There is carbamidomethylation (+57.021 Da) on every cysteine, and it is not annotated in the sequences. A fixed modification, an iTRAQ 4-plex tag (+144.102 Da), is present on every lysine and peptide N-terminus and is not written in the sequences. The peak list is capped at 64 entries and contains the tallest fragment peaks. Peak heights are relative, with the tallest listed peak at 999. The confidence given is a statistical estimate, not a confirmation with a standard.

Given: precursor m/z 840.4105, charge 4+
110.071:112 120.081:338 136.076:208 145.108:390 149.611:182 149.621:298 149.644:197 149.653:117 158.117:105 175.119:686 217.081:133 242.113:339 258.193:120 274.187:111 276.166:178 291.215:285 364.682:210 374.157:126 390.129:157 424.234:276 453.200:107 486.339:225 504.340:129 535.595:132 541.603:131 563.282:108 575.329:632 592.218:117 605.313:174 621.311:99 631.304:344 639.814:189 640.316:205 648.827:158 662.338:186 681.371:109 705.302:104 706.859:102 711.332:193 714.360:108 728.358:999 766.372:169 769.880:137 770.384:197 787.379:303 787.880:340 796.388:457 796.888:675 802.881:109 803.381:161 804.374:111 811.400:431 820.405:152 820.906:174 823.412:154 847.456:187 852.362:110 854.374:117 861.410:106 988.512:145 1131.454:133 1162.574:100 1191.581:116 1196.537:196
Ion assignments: y1 at 175.12; y2 at 276.17; y5 at 631.30; y6 at 728.36; y6^2 at 364.68; y8 at 988.51; y10 at 1162.57; b2 at 504.34; b5 at 847.46; b5^2 at 424.23; b9^2 at 605.31; b10^2 at 648.83; b12^2 at 769.88; b13^2 at 820.41; y6-NH3 at 711.33; b10-NH3^2 at 640.32; b13-H2O^2 at 811.40; internal PPEE at 453.20; Imm-F at 120.08; whole tag at 145.11; b12^2 iso1 at 770.38; b13^2 iso1 at 820.91
Candidates, best first:
1. SKPMDFSAGSNQTVLTDESSFLPPEETR - 0.90
Molecular formula: C139[13C]6H228N36[15N]2O51S
Monoisotopic mass: 3357.6278 Da
Precursor error: -4.4 ppm
Explained intensity: 43%
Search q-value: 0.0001

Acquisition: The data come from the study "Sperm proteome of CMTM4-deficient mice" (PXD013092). Sample origin: Mus musculus. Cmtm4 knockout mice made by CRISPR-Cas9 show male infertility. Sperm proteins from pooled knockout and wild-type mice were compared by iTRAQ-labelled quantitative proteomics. The sample: material: sperm; itraq mix: Cmtm4 knockout and wild type. Digest: trypsin. Analysis was carried out on Q Exactive.